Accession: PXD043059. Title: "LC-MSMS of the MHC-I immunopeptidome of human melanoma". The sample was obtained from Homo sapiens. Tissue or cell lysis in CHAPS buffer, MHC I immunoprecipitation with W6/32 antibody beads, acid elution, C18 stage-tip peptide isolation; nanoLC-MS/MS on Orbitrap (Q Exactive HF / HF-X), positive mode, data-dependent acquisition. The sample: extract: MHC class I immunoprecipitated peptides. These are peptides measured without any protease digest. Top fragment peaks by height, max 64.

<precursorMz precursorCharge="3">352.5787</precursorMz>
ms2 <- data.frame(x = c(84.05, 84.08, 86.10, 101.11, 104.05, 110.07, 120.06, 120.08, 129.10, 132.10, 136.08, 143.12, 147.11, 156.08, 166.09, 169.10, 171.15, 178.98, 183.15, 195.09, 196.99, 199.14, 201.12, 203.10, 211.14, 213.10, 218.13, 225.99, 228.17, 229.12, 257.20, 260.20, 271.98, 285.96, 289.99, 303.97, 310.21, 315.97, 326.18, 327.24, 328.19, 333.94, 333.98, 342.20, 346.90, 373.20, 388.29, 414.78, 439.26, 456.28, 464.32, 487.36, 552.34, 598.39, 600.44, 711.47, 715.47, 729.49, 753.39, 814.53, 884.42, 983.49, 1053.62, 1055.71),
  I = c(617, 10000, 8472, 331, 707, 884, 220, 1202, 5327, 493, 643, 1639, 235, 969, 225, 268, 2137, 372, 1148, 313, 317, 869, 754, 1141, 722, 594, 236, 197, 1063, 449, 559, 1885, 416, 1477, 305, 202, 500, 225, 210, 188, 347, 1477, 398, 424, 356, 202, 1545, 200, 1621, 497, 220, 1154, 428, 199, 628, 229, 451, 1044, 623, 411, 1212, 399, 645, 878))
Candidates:
1. KVVEIVKKL (0.99)
Formula: C50H94N12O12; Mass error: +2.7 ppm; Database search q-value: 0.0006; Taxon: Homo sapiens; Neutral mass: 1054.714 Da
Peak annotations: 84.05 Imm-E-H2O; 84.08 Imm-K-NH3; 86.10 Imm-L/I; 101.11 a1; 132.10 y1; 211.14 b2-NH3; 228.17 b2; 260.20 y2; 310.21 b3-NH3; 327.24 b3; 328.19 int(VVE); 342.20 int(VEI); 346.90 prec-NH3^3; 388.29 y3; 414.78 y7^2; 439.26 b4-NH3; 456.28 b4; 464.32 y8^2; 487.36 y4; 552.34 b5-NH3; 600.44 y5; 711.47 y6-H2O; 729.49 y6